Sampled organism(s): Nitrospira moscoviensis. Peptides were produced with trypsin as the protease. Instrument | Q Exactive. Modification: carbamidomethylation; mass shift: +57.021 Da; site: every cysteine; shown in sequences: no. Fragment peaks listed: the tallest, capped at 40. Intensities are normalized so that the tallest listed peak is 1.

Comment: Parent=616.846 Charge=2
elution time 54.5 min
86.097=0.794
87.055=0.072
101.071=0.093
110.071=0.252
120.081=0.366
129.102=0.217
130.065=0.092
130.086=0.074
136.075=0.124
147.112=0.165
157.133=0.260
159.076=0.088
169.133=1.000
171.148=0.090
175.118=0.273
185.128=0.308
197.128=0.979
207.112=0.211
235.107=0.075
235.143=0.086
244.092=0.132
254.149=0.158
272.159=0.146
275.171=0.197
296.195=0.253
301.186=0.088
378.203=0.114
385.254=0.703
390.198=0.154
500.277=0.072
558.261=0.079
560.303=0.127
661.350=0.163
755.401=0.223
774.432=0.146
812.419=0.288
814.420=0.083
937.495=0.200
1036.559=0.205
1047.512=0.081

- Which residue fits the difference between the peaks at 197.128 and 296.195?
  Between the peaks lies a gap of 99.067, matching valine (V), for which the residue mass is 99.068.

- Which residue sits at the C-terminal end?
  It is lysine (K).

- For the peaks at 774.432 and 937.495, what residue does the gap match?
  Gap of 163.063 observed, consistent with residue mass 163.063 for tyrosine (Y).

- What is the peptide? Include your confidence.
  #1 PVVYLTGIDGAK (high)

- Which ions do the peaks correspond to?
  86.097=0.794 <imm L/I>
87.055=0.072 <?>
101.071=0.093 <?>
110.071=0.252 <?>
120.081=0.366 <?>
129.102=0.217 <y1-H2O>
130.065=0.092 <?>
130.086=0.074 <y1-NH3>
136.075=0.124 <imm Y>
147.112=0.165 <y1>
157.133=0.260 <?>
159.076=0.088 <TG internal>
169.133=1.000 <a2>
171.148=0.090 <?>
175.118=0.273 <?>
185.128=0.308 <?>
197.128=0.979 <b2>
207.112=0.211 <?>
235.107=0.075 <?>
235.143=0.086 <?>
244.092=0.132 <DGA internal>
254.149=0.158 <LTG-H2O internal>
272.159=0.146 <LTG internal>
275.171=0.197 <y3>
296.195=0.253 <b3>
301.186=0.088 <?>
378.203=0.114 <YLT internal>
385.254=0.703 <?>
390.198=0.154 <y4>
500.277=0.072 <?>
558.261=0.079 <?>
560.303=0.127 <y6>
661.350=0.163 <y7>
755.401=0.223 <?>
774.432=0.146 <y8>
812.419=0.288 <?>
814.420=0.083 <?>
937.495=0.200 <y9>
1036.559=0.205 <y10>
1047.512=0.081 <?>

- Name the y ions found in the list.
  y1, y3, y4, y6, y7, y8, y9 and y10.

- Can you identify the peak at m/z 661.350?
  m/z 661.350 represents y7, namely the last 7 residues (TGIDGAK), charge 1+.

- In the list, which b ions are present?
  b2 and b3.

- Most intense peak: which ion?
  Peak at m/z 169.133, assigned a2: the first 2 residues (PV), charge 1+, minus CO.